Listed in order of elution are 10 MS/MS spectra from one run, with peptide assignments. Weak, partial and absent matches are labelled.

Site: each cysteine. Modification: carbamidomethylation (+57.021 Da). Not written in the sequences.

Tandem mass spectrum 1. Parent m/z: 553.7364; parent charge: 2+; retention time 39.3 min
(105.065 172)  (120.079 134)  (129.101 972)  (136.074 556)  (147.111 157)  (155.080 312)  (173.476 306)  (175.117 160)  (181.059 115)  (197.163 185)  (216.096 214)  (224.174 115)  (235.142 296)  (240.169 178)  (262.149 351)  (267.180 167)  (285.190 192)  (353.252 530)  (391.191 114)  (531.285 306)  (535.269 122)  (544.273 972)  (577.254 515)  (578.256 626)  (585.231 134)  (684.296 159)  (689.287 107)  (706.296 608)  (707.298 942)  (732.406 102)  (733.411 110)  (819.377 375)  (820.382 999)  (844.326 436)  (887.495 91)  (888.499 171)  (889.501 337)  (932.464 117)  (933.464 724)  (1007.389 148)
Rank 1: VYCVDCYK (prob. 0.90)
Theoretical neutral mass: 1105.4573 Da; Precursor mass error: +0.9 ppm; Bonds covered: 5 of 7; Precursor neutral mass: 1105.458 Da; Order not shown by the fragments: D5-Y7
Fragment assignments:
129.101: y1-H2O
136.074: imm(Y)
844.326: y6
235.142: a2
684.296: y5
147.111: y1
1007.389: y7
585.231: y4

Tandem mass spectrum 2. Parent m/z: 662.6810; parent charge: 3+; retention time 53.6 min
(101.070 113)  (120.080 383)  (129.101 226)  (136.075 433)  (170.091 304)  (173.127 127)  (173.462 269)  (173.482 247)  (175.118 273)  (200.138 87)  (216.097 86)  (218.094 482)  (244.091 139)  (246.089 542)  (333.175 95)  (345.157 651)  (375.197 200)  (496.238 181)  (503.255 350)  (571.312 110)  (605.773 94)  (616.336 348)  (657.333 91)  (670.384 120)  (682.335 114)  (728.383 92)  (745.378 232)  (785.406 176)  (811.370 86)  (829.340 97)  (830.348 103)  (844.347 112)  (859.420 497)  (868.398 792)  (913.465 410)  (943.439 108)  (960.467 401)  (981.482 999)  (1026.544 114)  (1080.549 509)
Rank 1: KSVQQVDQLTNELQAER (prob. 0.99)
Theoretical neutral mass: 1985.0178 Da; Precursor mass error: +1.7 ppm; Bonds covered: 11 of 16; Protein match: Myosin-11-like isoform X1 (ROHU_015601, A0A498NNZ3); Protein's organism: Labeo rohita; Precursor neutral mass: 1985.021 Da; Order not shown by the fragments: K1-Q5, A15-E16
Fragment assignments:
859.420: y7
913.465: b8
960.467: y8
503.255: y4
616.336: y5
175.118: y1
745.378: y6
375.197: y3
785.406: b7
670.384: b6
1026.544: b9
101.070: imm(Q)
571.312: b5
943.439: y8-NH3
Further peaks fit a co-eluting peptide: NMVIGESVYGEK (2+), giving b2 246.089, y3 333.175, b3 345.157, y4 496.238, y6 682.335, y8 868.398, y9 981.482, y10 1080.549

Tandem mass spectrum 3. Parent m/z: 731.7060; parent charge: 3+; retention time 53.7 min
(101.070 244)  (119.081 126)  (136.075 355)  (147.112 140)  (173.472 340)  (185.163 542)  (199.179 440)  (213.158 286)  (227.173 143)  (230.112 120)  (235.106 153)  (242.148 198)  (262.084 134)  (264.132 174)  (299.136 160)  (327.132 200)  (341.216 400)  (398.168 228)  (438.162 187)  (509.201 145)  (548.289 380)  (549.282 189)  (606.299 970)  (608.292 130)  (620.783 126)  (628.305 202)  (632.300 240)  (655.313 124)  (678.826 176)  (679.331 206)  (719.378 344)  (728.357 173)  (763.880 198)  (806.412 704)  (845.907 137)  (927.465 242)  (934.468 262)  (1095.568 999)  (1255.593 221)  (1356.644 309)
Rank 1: VLQYYAVTCPASEHVQTVK (prob. 0.90)
Theoretical neutral mass: 2192.0936 Da; Precursor mass error: +1.2 ppm; Bonds covered: 8 of 18; Precursor neutral mass: 2192.096 Da; Order not shown by the fragments: V1-L2, P10-V18
Fragment assignments:
1095.568: y10
185.163: a2
341.216: b3
548.289: y10 2+
136.075: imm(Y)
1356.644: y12
213.158: b2
101.070: imm(Q)
398.168: internal YYA
1255.593: y11
679.331: y12 2+ isotope
628.305: y11 2+
763.880: y14 2+
678.826: y12 2+
728.357: y13 2+
147.112: y1
Further peaks fit a co-eluting peptide: LIYDHQNDGTTQSLGTCLR (3+), giving b2 227.173, y5 606.299, y6 719.378, y7 806.412, y8 934.468

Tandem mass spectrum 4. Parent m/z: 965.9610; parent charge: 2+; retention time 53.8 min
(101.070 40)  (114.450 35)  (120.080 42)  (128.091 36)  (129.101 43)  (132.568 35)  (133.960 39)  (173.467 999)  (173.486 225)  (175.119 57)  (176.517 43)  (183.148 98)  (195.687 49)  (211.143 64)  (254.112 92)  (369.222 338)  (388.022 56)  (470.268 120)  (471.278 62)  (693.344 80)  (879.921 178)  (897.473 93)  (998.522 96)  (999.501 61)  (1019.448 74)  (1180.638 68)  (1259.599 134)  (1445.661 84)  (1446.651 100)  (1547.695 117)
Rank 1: SSPLTGECTTAENITPPR (prob. 0.90)
Theoretical neutral mass: 1929.9102 Da; Precursor mass error: -1.4 ppm; Bonds covered: 7 of 17; Protein match: Fibronectin (ROHU_018088, A0A498NCX8); Protein's organism: Labeo rohita; Precursor neutral mass: 1929.907 Da; Order not shown by the fragments: S1-T5, G6-E7, C8-T9, A11-I14
Fragment assignments:
369.222: y3
1259.599: y11
470.268: y4
998.522: y9
897.473: y8
254.112: b3-H2O
1445.661: y13
175.119: y1

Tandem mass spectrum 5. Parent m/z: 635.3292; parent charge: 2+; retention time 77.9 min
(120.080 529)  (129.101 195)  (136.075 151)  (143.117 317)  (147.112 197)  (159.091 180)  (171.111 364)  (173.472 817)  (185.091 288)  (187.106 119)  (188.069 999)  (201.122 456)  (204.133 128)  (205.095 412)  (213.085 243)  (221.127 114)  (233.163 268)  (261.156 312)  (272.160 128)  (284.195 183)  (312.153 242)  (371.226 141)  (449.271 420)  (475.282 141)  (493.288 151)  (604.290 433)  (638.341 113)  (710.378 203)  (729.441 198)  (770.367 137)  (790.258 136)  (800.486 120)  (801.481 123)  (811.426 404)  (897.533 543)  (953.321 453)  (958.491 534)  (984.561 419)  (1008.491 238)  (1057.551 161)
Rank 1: DPVFTFSSTLR (prob. 0.90)
Theoretical neutral mass: 1268.6401 Da; Precursor mass error: +2.9 ppm; Bonds covered: 4 of 10; Protein match: Nuclear protein localization protein 4 homolog (ROHU_030956, A0A498LR06); Protein's organism: Labeo rohita; Precursor neutral mass: 1268.644 Da; Order not shown by the fragments: D1-P2, F6-R11
Fragment assignments:
958.491: y8
120.080: imm(F)
811.426: y7
185.091: a2
213.085: b2
312.153: b3
710.378: y6
1057.551: y9

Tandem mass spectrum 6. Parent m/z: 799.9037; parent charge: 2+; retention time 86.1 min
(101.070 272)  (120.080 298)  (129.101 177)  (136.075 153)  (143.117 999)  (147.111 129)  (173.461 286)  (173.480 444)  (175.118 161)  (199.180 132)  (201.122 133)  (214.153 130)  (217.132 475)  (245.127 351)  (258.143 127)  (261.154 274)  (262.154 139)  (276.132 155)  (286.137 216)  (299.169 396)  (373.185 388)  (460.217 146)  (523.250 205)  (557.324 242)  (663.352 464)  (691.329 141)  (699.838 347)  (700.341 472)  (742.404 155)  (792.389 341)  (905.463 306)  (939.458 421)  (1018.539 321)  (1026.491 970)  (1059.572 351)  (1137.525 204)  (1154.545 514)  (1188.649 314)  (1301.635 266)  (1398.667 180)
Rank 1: ISPFQSFEGGLNFR (prob. 0.99)
Theoretical neutral mass: 1597.7889 Da; Precursor mass error: +2.5 ppm; Bonds covered: 7 of 13; Precursor neutral mass: 1597.793 Da; Order not shown by the fragments: I1-S2, P3-F4, G9-F13
Fragment assignments:
1026.491: y9
1154.545: y10
700.341: y12 2+ isotope
663.352: y6
939.458: y8
373.185: internal PFQ
699.838: y12 2+
792.389: y7
120.080: imm(F)
101.070: imm(Q)
1137.525: y10-NH3
1398.667: y12
175.118: y1
460.217: internal SPFQ
691.329: y12-NH3 2+
201.122: b2
Further peaks fit a co-eluting peptide: GLQLGLLYNAPEALK (2+), giving y1 147.111, b3 299.169, y5 557.324, y7 742.404, y8 905.463, y11 1188.649

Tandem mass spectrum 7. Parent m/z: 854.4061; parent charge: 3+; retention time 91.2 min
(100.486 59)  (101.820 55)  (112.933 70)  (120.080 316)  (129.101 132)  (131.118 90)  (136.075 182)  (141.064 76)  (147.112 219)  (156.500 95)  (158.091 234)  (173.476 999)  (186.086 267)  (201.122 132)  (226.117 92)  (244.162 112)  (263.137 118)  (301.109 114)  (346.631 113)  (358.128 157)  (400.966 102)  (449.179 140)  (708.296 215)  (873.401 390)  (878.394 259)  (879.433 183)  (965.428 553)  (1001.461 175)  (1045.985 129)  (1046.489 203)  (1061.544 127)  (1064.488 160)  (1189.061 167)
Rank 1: NADGIWEVHGIASFVSGLGCNTEK (prob. 0.90)
Theoretical neutral mass: 2560.2016 Da; Precursor mass error: -2.0 ppm; Bonds covered: 9 of 23; Precursor neutral mass: 2560.196 Da; Order not shown by the fragments: N1-A2, W6-F14, G17-L18, G19-E23
Fragment assignments:
965.428: y9
120.080: imm(F)
186.086: b2
878.394: y8
158.091: a2
147.112: y1
708.296: y6
1046.489: y10-H2O
879.433: y17-H2O 2+
1064.488: y10
358.128: b4
129.101: y1-H2O
1045.985: y19 2+
301.109: b3

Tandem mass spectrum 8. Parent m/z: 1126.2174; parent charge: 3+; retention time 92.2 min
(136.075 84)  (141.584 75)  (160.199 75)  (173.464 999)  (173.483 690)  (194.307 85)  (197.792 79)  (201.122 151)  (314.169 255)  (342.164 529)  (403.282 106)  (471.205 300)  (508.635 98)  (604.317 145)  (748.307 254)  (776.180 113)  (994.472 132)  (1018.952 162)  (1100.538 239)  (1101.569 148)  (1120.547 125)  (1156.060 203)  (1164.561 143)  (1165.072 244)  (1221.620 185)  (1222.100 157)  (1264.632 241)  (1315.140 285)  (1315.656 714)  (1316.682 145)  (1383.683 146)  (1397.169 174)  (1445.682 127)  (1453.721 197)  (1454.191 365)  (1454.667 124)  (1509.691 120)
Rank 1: [Acetyl]-ADIENYTSLQEFTEDISHSGNRPILTAQGK (prob. 0.60)
Precursor neutral mass: 3375.630 Da
Fragment assignments:
342.164: b3
471.205: b4
1315.140: y24 2+
314.169: a3
748.307: b6
1165.072: y21 2+ isotope
1264.632: y23 2+
1100.538: y20 2+
1156.060: y21-NH3 2+
1453.721: y26 2+
1164.561: y21 2+
1120.547: precursor-NH3 3+
1509.691: y27-NH3 2+
136.075: imm(Y)

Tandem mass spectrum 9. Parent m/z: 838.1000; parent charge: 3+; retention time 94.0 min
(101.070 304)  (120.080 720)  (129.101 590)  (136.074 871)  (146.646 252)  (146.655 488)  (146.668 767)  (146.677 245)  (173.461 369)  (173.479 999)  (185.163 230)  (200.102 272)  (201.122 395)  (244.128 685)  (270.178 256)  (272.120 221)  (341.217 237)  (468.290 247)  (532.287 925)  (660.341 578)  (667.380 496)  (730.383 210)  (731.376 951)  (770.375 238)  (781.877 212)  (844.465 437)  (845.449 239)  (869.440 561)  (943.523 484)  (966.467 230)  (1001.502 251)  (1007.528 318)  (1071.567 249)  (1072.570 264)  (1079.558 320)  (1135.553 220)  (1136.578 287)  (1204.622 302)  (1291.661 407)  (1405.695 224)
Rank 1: LGVAYEAPTVATGFGAYLAQPLM[Oxidation]R (prob. 0.90)
Theoretical neutral mass: 2511.2832 Da; Precursor mass error: -2.0 ppm; Bonds covered: 8 of 23; Protein match: Proteasome subunit beta (ROHU_020726, A0A498NBJ4); Protein's organism: Labeo rohita; Precursor neutral mass: 2511.278 Da; Order not shown by the fragments: L1-V3, Y5-A11, T12-A16, P21-R24
Fragment assignments:
731.376: y6
532.287: y4
136.074: imm(Y)
120.080: imm(F)
660.341: y5
667.380: y6-CH4SO
943.523: y8-CH4SO
844.465: y7
1007.528: y8
101.070: imm(Q)
1072.570: b11
270.178: b3
468.290: y4-CH4SO
341.217: b4

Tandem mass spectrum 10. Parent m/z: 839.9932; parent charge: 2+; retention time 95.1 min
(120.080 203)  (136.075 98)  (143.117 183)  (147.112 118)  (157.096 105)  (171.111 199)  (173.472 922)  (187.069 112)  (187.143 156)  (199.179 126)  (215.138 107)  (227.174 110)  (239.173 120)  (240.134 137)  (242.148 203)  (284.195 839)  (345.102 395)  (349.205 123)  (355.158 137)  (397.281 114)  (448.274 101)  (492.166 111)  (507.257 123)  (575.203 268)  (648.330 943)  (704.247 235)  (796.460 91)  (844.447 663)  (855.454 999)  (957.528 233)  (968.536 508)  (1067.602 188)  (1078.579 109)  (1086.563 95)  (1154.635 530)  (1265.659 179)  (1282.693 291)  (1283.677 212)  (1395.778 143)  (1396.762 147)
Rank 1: GIIIQSVLPFYVTTK (prob. 0.99)
Theoretical neutral mass: 1677.9705 Da; Precursor mass error: +0.8 ppm; Bonds covered: 10 of 14; Protein match: Very-long-chain 3-oxoacyl-reductase-B-like protein (ROHU_001473, A0A498MW42); Protein's organism: Labeo rohita; Precursor neutral mass: 1677.972 Da; Order not shown by the fragments: G1-I2, P9-Y11
Fragment assignments:
855.454: y7
284.195: b3
1154.635: y10
968.536: y8
1282.693: y11
120.080: imm(F)
242.148: internal IQ
171.111: b2
1067.602: y9
143.117: a2
1265.659: y11-NH3
1395.778: y12
199.179: internal II-CO
349.205: y3
507.257: internal PFYV
147.112: y1
397.281: b4
227.174: internal II
448.274: y4
136.075: imm(Y)

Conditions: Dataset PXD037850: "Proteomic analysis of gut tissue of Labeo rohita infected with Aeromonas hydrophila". The analysed material came from Labeo rohita. For digestion, trypsin was used. Note that the data were acquired on Orbitrap Fusion with HCD fragmentation.